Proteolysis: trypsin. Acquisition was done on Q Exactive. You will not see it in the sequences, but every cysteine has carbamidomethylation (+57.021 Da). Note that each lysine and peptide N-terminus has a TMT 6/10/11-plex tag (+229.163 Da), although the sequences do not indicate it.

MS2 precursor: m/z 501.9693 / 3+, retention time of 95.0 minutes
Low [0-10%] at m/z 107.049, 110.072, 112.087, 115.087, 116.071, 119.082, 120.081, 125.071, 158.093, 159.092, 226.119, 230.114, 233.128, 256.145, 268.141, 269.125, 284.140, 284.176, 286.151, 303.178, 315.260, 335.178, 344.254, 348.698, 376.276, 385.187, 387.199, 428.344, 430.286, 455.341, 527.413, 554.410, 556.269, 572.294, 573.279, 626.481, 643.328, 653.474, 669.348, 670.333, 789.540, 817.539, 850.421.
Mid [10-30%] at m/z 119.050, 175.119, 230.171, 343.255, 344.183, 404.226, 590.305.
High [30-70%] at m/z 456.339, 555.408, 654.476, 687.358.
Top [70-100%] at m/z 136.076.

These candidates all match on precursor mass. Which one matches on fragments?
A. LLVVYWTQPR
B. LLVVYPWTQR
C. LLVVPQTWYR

LLVVYPWTQR (B).

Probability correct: 99%
Fragment annotation: 175.119 y1 | 303.178 y2 | 404.226 y3 | 590.305 y4 | 687.358 y5 | 344.183 y5++ | 850.421 y6 | 343.255 b1 | 456.339 b2 | 555.408 b3 | 654.476 b4 | 817.539 b5 | 158.093 y1-NH3 | 286.151 y2-NH3 | 387.199 y3-NH3 | 572.294 y4-H2O | 573.279 y4-NH3 | 669.348 y5-H2O | 670.333 y5-NH3 | 335.178 y5-H2O++ | 315.260 a1 | 428.344 a2 | 527.413 a3 | 626.481 a4 | 789.540 a5 | 230.114 int(TQ) | 256.145 int(PW-CO) | 284.140 int(PW) | 385.187 int(PWT) | 112.087 immonium R-NH3 | 136.076 immonium Y | 159.092 immonium W | 230.171 tag ion